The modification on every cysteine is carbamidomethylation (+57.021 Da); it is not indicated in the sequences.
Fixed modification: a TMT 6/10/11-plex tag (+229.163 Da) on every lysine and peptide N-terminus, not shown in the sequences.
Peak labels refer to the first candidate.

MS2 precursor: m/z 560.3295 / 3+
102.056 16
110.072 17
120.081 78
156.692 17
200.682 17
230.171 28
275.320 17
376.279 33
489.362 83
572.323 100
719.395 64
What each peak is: 376.279 is y1 +K | 489.362 is y2 +L | 572.323 is b3 +DVQ | 719.395 is b4 +F | 120.081 is imm F | 230.171 is intact tag
Leading candidate: DVQFAVDSVLK
Match probability: 0.90
Modified residues: only the fixed ones
Molecular formula: C71[13C]8H129N15[15N]2O22
Monoisotopic mass: 1677.9707 Da
Mass error: -2.4 ppm
Matched intensity: 82%
Bonds covered: 4 of 10
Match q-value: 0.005
Neutral mass: 1677.967 Da
Residues the ladder does not order: D1-Q3, A5-V9

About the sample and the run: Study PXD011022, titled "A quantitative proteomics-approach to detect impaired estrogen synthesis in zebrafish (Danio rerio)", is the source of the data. The material is from Danio rerio. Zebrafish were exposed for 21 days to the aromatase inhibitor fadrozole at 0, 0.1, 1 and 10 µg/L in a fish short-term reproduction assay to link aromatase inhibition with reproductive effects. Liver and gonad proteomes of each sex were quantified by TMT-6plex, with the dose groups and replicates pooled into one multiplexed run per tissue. Sample details: material: testis; time: 21 days exposure. The protease used was trypsin. MS/MS acquired on Q Exactive.